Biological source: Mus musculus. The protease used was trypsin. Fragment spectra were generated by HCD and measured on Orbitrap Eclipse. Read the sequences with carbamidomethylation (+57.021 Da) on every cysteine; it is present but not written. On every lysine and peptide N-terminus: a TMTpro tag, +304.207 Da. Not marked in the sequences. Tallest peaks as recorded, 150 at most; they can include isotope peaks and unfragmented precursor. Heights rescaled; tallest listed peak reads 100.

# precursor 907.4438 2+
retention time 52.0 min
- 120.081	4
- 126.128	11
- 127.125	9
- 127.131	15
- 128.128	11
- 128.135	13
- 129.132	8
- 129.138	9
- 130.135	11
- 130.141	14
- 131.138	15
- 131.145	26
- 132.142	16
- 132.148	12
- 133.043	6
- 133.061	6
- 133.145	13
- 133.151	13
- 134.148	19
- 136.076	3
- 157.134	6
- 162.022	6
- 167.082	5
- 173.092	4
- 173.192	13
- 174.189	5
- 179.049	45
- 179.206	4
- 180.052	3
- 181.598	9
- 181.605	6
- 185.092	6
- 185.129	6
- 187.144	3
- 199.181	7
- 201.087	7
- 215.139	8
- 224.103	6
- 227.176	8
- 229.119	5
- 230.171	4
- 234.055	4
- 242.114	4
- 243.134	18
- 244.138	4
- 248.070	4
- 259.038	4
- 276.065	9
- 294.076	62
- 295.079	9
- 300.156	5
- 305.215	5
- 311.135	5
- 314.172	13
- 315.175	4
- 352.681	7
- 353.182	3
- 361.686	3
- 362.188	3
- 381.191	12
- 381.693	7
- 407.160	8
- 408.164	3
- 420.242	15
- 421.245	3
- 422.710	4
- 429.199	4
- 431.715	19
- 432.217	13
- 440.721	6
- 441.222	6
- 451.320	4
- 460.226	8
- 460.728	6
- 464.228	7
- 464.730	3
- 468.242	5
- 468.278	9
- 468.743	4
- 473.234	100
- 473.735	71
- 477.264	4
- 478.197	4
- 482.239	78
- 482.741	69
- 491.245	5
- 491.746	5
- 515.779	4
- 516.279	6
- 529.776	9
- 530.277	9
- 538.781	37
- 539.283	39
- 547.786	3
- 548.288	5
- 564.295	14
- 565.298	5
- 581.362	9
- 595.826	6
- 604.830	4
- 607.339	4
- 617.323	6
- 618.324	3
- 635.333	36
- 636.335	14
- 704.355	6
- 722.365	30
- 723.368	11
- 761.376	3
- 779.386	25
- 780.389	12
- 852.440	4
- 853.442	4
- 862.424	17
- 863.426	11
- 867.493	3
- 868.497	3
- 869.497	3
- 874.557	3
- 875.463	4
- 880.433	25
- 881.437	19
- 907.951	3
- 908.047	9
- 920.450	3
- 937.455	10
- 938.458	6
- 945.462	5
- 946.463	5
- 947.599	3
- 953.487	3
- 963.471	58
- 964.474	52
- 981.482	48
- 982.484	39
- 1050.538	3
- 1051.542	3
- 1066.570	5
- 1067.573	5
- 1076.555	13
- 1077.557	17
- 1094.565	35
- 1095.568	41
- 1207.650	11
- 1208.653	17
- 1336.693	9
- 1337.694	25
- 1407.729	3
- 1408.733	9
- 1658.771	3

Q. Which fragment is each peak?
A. 179.049: y1 | 294.076: y2 | 407.160: y3 | 478.197: y4 | 420.242: b1 | 477.264: b2 | 564.295: b3 | 635.333: b4 | 722.365: b5 | 779.386: b6 | 880.433: b7 | 981.482: b8 | 1094.565: b9 | 1207.650: b10 | 1336.693: b11 | 1407.729: b12 | 276.065: y2-18 | 617.323: b4-18 | 704.355: b5-18 | 761.376: b6-18 | 862.424: b7-18 | 963.471: b8-18 | 1076.555: b9-18 | 607.339: a4 | 852.440: a7 | 953.487: a8 | 1066.570: a9 | 300.156: int. ALD | 314.172: int. LEA | 429.199: int. EALD | 133.043: C(cam) immonium | 305.215: tag ion | 126.128: tag reporter | 127.125: tag reporter | 127.131: tag reporter | 128.128: tag reporter | 128.135: tag reporter | 129.132: tag reporter | 129.138: tag reporter | 130.135: tag reporter | 130.141: tag reporter | 131.138: tag reporter | 131.145: tag reporter | 132.142: tag reporter | 132.148: tag reporter | 133.145: tag reporter | 133.151: tag reporter | 134.148: tag reporter | 180.052: y1+i | 295.079: y2+i | 315.175: int. LEA+i | 408.164: y3+i | 421.245: b1+i | 565.298: b3+i | 618.324: b4-18+i | 636.335: b4+i | 723.368: b5+i | 780.389: b6+i | 853.442: a7+i | 863.426: b7-18+i | 881.437: b7+i | 964.474: b8-18+i | 982.484: b8+i | 1067.573: a9+i | 1077.557: b9-18+i | 1095.568: b9+i

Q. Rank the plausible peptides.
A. DGSASGTTLLEALDC [confident]